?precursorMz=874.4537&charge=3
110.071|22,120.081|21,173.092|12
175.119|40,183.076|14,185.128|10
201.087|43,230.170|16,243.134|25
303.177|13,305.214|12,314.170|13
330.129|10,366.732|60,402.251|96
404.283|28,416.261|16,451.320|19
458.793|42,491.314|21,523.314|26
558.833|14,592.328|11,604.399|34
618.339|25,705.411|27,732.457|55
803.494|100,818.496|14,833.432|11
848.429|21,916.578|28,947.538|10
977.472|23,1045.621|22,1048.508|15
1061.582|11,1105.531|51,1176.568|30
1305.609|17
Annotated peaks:
175.119: y1 +R
303.177: y2 +Q
416.261: y3 +L
618.339: y5 +AM
848.429: y7 +TE
977.472: y8 +E
1048.508: y9 +A
1105.531: y10 +G
1176.568: y11 +A
1305.609: y12 +E
404.283: b1 +(+304.21)-V
491.314: b2 +S
604.399: b3 +L
732.457: b4 +Q
803.494: b5 +A
916.578: b6 +L
1045.621: b7 +E
173.092: int EA-CO
183.076: int EA-H2O
185.128: int AL
201.087: int EA
243.134: int LE
314.170: int ALE
330.129: int EAE
305.214: tag ion
Possible sequences: {"(+304.21)-VSLQALEAEAEAGAETEAMLQR": "99%"}
Calculated mass: 2620.3339 Da
Share of listed intensity explained: 63%
Backbone bonds with an ion: 17 of 21
Protein: NHS-like protein 3 (NHSL3, Q9P206)
Location: 214-235
Taxon: Homo sapiens
Measured neutral mass: 2620.339 Da
Order not fixed by the main ion series: A8-A10, T16-E17, A18-M19

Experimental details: Sampled organism(s): Homo sapiens. The digesting enzyme was trypsin. Run on Orbitrap Exploris 480, fragmented with HCD.